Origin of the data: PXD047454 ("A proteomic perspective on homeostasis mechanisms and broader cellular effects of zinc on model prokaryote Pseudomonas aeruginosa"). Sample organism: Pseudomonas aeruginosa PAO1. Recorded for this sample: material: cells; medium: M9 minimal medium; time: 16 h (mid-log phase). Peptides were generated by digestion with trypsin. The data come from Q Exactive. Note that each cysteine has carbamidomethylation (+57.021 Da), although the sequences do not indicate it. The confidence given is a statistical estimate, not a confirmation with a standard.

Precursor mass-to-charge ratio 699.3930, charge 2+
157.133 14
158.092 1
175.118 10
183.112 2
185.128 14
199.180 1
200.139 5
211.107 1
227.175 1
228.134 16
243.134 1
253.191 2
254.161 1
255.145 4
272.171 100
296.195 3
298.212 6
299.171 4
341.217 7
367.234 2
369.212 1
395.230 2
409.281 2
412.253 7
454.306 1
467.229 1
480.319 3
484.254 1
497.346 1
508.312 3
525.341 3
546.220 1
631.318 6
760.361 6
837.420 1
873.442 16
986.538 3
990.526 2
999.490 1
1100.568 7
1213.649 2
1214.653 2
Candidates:
  AILNILEFPDPR [almost certain]
Mods: none | Matched intensity: 91% | Bonds covered: 9 of 11 | Residues whose order the peaks leave open: A1-I2, P9-D10
Peak labels: 157.133 = a2 | 158.092 = y1-NH3 | 175.118 = y1 | 185.128 = b2 | 199.180 = int. IL-CO | 200.139 = int. LN-CO | 227.175 = int. IL | 228.134 = int. LN | 243.134 = int. LE | 254.161 = y2-H2O | 255.145 = y2-NH3 | 272.171 = y2 | 298.212 = b3 | 341.217 = int. ILN | 395.230 = b4-NH3 | 412.253 = b4 | 467.229 = y4-NH3 | 484.254 = y4 | 497.346 = a5 | 508.312 = b5-NH3 | 525.341 = b5 | 631.318 = y5 | 760.361 = y6 | 873.442 = y7 | 986.538 = y8 | 1100.568 = y9 | 1213.649 = y10 | 1214.653 = y10 isotope